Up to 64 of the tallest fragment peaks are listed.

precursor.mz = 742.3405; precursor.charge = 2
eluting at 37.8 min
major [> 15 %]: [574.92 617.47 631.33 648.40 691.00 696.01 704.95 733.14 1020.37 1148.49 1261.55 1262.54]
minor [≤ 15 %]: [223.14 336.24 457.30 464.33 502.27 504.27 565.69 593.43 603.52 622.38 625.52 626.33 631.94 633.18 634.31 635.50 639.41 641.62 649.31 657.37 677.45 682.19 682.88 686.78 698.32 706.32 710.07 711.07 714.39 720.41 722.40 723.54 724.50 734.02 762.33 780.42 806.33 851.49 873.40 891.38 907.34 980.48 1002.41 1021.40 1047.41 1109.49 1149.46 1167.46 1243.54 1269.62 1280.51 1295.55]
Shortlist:
  LTC(cam)EEEEEKIFG, probability 99%
Modifications: carbamidomethylation on C3
Precursor mass error: +7.8 ppm
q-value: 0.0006
Observed mass: 1482.666 Da
Order not shown by the fragments: L1-T2
Assignments:
y2 223.14
y3 336.24
y4 464.33
y5 593.43
y6 722.40
y7 851.49
y8 980.48
y9 1109.49
y10 1269.62
y10++ 635.50
b4 504.27
b6 762.33
b7 891.38
b8 1020.37
b9 1148.49
b9++ 574.92
b10 1261.55
b10++ 631.33
b11++ 704.95
b7-H2O 873.40
b8-H2O 1002.41
b10-H2O 1243.54
b10-H2O++ 622.38
precursor-H2O++ 733.14
b8 M+1 1021.40
b9 M+1 1149.46
b10 M+1 1262.54

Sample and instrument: Recorded for this sample: run type: standard; material: synthetic tryptic peptide pool. These are CID spectra acquired on Orbitrap Fusion ETD. Low-resolution MS/MS; allow 0.5 m/z on fragment masses. Origin: chemical peptide synthesis.